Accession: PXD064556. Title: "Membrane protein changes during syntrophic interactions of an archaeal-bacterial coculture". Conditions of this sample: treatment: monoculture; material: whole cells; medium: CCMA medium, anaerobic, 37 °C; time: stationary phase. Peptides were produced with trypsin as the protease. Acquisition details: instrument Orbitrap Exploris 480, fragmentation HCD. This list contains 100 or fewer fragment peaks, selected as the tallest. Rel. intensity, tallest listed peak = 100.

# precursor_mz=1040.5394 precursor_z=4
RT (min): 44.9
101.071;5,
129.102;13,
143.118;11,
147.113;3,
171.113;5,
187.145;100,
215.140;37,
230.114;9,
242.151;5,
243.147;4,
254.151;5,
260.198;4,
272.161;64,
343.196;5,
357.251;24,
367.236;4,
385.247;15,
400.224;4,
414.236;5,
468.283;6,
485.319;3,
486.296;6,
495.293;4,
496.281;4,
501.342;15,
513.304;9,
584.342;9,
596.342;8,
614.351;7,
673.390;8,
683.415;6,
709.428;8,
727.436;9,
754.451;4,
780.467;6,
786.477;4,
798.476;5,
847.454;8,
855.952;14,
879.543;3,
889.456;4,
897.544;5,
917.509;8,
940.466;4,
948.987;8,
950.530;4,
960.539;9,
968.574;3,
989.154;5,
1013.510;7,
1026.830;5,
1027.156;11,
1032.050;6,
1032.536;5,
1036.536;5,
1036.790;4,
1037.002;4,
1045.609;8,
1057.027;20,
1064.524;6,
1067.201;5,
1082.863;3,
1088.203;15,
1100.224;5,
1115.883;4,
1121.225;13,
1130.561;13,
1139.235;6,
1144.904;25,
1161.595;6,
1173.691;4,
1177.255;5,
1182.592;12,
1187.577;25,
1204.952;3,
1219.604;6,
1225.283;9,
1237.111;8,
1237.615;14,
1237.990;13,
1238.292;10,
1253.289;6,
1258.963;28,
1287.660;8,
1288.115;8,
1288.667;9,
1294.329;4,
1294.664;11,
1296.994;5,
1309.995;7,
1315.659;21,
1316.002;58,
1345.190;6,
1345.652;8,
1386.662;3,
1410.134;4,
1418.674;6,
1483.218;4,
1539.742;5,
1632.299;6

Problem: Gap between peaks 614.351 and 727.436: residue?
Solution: With a residue mass of 113.084, leucine or isoleucine (L/I) matches the gap of 113.085.

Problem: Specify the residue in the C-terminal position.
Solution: It is lysine (K).

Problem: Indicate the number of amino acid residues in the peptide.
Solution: 37 residues in total.

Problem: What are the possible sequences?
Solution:
* TLGITQLAVAINKM(ox)DTVNFSEADYNEMKKMLGDQLLK [0.99]

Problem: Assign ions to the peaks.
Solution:
- Imm-Q, 101.07
- y1-H2O, 129.10
- internal LG-CO, 143.12
- y1, 147.11
- internal LG, 171.11
- y3²⁺, 187.15
- b2, 215.14
- internal TQ, 230.11
- internal QL, 242.15
- internal NK, 243.15
- b3-H2O, 254.15
- y2, 260.20
- b3, 272.16
- internal ITQ, 343.20
- a4, 357.25
- b4-H2O, 367.24
- b4, 385.25
- internal GITQ, 400.22
- internal TQLA, 414.24
- b5-H2O, 468.28
- b5, 486.30
- y4, 501.34
- b6-H2O, 596.34
- b6, 614.35
- y6, 673.39
- b7-H2O, 709.43
- b7, 727.44
- b8-H2O, 780.47
- y7, 786.48
- b8, 798.48
- y14²⁺, 855.95
- b9-H2O, 879.54
- b9, 897.54
- y8, 917.51
- y16-NH3²⁺, 940.47
- y16²⁺, 948.99
- b18²⁺, 950.53
- b10, 968.57
- y17²⁺, 1013.51
- y26³⁺, 1026.83
- y26³⁺+i, 1027.16
- y9, 1045.61
- y18²⁺, 1057.03
- y27³⁺, 1064.52
- y28³⁺, 1088.20
- y29³⁺, 1121.23
- y19²⁺, 1130.56
- y30³⁺, 1144.90
- y10, 1173.69
- y31³⁺, 1182.59
- y20²⁺, 1187.58
- y32³⁺, 1225.28
- y21²⁺, 1237.11
- y21²⁺+i, 1237.62
- y33³⁺, 1258.96
- y35³⁺, 1315.66
- y35³⁺+i, 1316.00
- y24-CH4SO²⁺, 1386.66
- y24²⁺, 1418.67
- y26²⁺, 1539.74

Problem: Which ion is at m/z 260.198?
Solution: The peak at m/z 260.198 belongs to y2, i.e. the last 2 residues (LK), charge 1+.

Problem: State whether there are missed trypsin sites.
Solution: 3, on the C-terminal side of K13, K28 and K29.

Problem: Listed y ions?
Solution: y1, y2, y3, y4, y6, y7, y8, y9, y10, y14, y16, y17, y18, y19, y20, y21, y24, y26, y27, y28, y29, y30, y31, y32, y33 and y35.